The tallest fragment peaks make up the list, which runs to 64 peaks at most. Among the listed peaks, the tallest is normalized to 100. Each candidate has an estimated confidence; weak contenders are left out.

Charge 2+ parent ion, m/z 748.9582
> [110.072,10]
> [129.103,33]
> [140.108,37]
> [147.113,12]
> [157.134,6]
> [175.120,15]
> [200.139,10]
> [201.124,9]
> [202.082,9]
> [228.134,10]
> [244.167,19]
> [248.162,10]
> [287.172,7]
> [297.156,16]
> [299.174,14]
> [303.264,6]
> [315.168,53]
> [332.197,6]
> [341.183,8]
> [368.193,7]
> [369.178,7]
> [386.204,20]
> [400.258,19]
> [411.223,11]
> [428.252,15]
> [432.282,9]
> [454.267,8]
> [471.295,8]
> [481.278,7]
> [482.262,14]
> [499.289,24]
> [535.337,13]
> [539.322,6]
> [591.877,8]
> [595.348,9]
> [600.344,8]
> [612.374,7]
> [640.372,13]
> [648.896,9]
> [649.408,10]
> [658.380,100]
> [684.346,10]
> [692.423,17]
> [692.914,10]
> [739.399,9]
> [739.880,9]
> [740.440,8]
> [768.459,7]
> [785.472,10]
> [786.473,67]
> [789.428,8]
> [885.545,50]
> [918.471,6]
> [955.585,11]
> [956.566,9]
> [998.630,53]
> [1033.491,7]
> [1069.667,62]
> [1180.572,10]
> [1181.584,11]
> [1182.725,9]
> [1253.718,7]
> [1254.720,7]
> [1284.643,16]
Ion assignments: 147.113: y1 +K, 248.162: y2 +T, 432.282: y3 +K[Propionyl], 658.380: y5 +PE, 786.473: y6 +K, 885.545: y7 +V, 998.630: y8 +L, 1069.667: y9 +A, 535.337: y9^2, 591.877: y10^2 +L, 648.896: y11^2 +N, 692.423: y12^2 +S, 201.124: b2 +LS, 315.168: b3 +N, 428.252: b4 +L, 499.289: b5 +A, 612.374: b6 +L, 129.103: y1-H2O, 640.372: y5-H2O, 768.459: y6-H2O, 297.156: b3-H2O, 411.223: b4-NH3, 481.278: b5-H2O, 482.262: b5-NH3, 595.348: b6-NH3, 287.172: a3, 400.258: a4, 471.295: a5, 740.440: p-NH3^2, 200.139: internal NL-CO, 202.082: internal SN, 228.134: internal NL, 299.174: internal NLA, 386.204: internal SNLA, 454.267: internal VKPE, 539.322: internal KPEK[Propionyl]
Proposed peptide: LSNLALVKPEK[Propionyl]TK
Est. probability: 0.90
Competing matches: n/a
Modified residues: propionylation on K11
Monoisotopic mass: 1495.8974 Da
Intensity explained: 72%
Bonds covered: 11 of 12
Taxon: Homo sapiens
Precursor neutral mass: 1495.902 Da
Order taken from the database: P9-E10

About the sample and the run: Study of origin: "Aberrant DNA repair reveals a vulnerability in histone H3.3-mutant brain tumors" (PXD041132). Sample organism: Homo sapiens. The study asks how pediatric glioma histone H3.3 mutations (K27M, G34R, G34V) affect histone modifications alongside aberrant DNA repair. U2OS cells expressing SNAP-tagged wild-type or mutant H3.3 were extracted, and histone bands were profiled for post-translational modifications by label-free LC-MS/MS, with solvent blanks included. Experimental condition: strain: U2OS; material: cells (histone gel bands from total extract). The peptides result from digestion with trypsin. MS2 spectra: HCD, acquired on Q Exactive HF.